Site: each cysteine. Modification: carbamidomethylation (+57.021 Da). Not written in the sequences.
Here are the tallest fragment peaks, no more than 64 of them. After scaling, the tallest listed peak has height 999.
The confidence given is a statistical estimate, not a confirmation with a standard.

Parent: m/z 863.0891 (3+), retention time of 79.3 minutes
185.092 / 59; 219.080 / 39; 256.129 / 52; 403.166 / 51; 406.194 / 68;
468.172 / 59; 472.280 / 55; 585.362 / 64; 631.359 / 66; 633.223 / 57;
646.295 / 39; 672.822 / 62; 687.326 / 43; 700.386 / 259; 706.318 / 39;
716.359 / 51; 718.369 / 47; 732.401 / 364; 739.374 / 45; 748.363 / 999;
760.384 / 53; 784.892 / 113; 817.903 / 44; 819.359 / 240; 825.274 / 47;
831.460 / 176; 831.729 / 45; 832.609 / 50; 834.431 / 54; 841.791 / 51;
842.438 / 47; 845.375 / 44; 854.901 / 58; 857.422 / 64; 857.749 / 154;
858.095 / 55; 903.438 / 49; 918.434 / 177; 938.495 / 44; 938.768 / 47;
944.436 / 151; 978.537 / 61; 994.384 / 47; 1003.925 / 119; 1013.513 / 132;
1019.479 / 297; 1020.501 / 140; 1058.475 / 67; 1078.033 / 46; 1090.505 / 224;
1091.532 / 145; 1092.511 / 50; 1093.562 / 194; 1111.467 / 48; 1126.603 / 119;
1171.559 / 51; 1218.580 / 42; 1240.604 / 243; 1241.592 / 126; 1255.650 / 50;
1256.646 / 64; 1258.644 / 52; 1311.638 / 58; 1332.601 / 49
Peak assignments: 406.194 (y4) | 819.359 (y7) | 918.434 (y8) | 1019.479 (y9) | 1090.505 (y10) | 1218.580 (y11) | 1332.601 (y12) | 944.436 (y17 2+) | 1058.475 (y19 2+) | 472.280 (b4) | 585.362 (b5) | 700.386 (b6) | 1013.513 (b9) | 1126.603 (b10) | 1255.650 (b11) | 784.892 (b14 2+) | 1091.532 (b19 2+) | 857.422 (prec-NH3 3+) | 857.749 (prec-NH3 3+ iso1) | 1256.646 (b11 iso1)
Leading candidate: KTEILDPDTLENQATVEFHSGDK
Probability correct: 99%
PTMs: none
Error: +0.2 ppm
Matched intensity: 38%
Species: Homo sapiens
Observed mass: 2586.245 Da

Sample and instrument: Taxonomy: Homo sapiens. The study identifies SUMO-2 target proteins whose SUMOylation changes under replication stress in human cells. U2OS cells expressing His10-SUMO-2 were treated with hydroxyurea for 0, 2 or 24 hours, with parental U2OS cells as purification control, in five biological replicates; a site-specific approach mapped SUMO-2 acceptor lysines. Sample details: strain: U2OS; treatment: untreated; time: 0 h; extract: His10-SUMO-2 conjugate purification (denaturing). Cleavage enzyme: trypsin. MS2 fragmentation method: HCD.